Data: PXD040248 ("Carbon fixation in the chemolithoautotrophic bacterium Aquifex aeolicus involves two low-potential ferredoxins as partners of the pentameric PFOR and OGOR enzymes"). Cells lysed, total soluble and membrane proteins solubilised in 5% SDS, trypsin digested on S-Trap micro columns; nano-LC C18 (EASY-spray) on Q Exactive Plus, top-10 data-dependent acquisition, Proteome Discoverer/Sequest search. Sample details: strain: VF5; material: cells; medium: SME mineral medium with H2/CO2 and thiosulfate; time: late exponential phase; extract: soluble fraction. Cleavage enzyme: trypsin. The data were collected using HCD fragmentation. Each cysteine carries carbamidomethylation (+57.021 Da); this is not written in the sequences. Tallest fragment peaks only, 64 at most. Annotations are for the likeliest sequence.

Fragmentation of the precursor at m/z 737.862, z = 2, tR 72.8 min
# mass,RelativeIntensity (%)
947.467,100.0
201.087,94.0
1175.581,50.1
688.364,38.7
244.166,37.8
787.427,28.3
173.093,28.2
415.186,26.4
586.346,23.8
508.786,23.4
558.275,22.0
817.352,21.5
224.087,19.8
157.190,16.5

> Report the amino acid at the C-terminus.
K, lysine.

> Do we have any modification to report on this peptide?
None.

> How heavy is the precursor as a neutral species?
Using (m/z − 1.00728) × 2, the mass is 1473.709 Da.

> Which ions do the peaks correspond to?
173.093 [a2], 201.087 [b2], 244.166 [y2], 415.186 [b4], 688.364 [y7], 787.427 [y8], 947.467 [y9], 1175.581 [y11]

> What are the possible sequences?
AEVDICVTSANAPK, 99%

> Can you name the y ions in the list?
y2, y7, y8, y9 and y11.

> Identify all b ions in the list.
b2 and b4.

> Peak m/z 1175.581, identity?
The signal at m/z 1175.581 is annotated y11: the last 11 residues (DICVTSANAPK), charge 1+.

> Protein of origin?
Quinolinate synthase (nadA, O67730), residues 135 to 148.